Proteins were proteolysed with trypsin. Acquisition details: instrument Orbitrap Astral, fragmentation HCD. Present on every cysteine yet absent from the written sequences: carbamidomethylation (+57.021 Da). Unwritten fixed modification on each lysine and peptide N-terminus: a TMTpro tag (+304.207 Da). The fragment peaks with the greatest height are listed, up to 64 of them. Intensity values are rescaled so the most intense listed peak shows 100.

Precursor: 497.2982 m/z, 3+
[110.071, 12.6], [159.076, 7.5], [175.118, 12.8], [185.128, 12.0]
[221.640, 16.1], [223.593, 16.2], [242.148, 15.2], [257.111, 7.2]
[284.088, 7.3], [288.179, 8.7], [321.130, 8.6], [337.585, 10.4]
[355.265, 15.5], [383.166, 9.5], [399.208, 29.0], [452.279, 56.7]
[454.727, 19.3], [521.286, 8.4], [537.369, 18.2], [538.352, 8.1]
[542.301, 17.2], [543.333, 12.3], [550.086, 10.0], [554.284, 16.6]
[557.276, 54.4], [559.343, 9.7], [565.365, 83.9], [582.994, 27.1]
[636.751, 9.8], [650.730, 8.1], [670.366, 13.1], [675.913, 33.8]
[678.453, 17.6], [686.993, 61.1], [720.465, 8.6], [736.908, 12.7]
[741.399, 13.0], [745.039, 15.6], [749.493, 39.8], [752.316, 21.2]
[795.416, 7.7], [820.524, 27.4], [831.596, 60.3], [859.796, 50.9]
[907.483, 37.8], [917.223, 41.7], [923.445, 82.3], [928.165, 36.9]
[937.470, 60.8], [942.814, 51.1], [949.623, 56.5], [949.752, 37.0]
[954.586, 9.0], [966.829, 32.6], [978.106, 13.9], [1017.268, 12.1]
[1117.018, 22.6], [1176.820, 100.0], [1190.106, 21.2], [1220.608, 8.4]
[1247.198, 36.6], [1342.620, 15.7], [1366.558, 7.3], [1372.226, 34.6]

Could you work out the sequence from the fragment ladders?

The precursor ion (m/z 497.2982, charge 3+) has a neutral mass of 1488.873 Da.

The y series goes from the C-terminus, and its starting value is water plus a proton (19.018):
y1 175.118: +156.100 = R
y3 399.208: +224.090 = a gap that may be H + S (this step gives no order)
y5 557.276: +158.068 = a gap that may be A + S, or G + T (this step gives no order)
y6 670.366: +113.090 = L/I
y7 741.399: +71.033 = A
Delta mass, final y ion to intact peptide (MH+): 748.48 = a gap that this step does not resolve

The b ladder begins at 1.007 (a proton) and is read from the N-terminus:
b1 452.279: +451.272 = F with the terminal +304.21
b2 565.365: +113.086 = L/I
b3 678.453: +113.088 = L/I
b4 749.493: +71.040 = A
b5 820.524: +71.031 = A

So far the sequence reads FLLAAL(158.068 Da)(224.090 Da)R, with masses in place of the unread parts. L stands for leucine or isoleucine, which have the same mass.

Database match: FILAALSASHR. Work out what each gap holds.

The gap of 158.068 is SA, calculated 158.069.
The gap of 224.090 is SH, calculated 224.091.
Whole peptide: calculated 1488.874 Da, measured 1488.873.

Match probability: 0.99
Interpreted peaks:
110.071	imm. H
175.118	y1
383.166	int SASH
399.208	y3
452.279	b1
537.369	a2
557.276	y5
565.365	b2
670.366	y6
678.453	b3
741.399	y7
749.493	b4
795.416	y8-17
820.524	b5